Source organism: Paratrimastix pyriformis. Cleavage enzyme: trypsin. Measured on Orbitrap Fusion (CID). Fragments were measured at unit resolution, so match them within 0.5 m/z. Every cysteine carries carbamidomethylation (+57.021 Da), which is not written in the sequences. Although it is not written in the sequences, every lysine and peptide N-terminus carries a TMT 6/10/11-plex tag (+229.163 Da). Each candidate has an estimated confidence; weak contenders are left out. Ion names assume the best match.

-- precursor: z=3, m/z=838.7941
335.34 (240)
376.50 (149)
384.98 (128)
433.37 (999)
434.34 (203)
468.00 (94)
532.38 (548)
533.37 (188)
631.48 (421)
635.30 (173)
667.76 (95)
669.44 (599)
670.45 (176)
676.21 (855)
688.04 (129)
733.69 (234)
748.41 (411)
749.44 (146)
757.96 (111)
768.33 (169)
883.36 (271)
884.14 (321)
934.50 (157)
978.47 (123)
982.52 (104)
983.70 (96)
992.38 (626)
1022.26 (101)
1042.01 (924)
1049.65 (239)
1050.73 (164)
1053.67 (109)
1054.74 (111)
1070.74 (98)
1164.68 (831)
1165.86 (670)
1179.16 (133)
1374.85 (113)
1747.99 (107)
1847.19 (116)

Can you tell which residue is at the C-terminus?
Lysine, written K.

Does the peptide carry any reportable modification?
Negative.

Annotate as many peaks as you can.
376.50 → y1 +K
433.37 → y2 +G
532.38 → y3 +V
669.44 → y4 +H
335.34 → y4++
768.33 → y5 +V
384.98 → y5++
883.36 → y6 +D
982.52 → y7 +V
1053.67 → y8 +A
676.21 → y11++ +PLS
733.69 → y12++ +D
884.14 → y14++ +WD
1022.26 → y16++ +YL
635.30 → b3 +EIY
748.41 → b4 +L
934.50 → b5 +W
468.00 → b5++
1049.65 → b6 +D
1164.68 → b7 +D
631.48 → b8++ +P
1374.85 → b9 +L
688.04 → b9++
992.38 → b15++
1042.01 → b16++ +V
757.96 → b11-H2O++
434.34 → y2 isotope
533.37 → y3 isotope
670.45 → y4 isotope
749.44 → b4 isotope
1050.73 → b6 isotope
1165.86 → b7 isotope

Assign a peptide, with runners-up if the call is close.
EIYLWDDPLSAVDVHVGK, probability 99%

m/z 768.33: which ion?
For m/z 768.33, the assignment is y5: the last 5 residues (VHVGK), charge 1+.

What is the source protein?
Multidrug resistance-associated protein (PAPYR_4685, A0ABQ8ULP3), residues 865 to 882; number of other genes with the same peptide: 1.

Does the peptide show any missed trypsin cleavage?
Missed cleavages: none.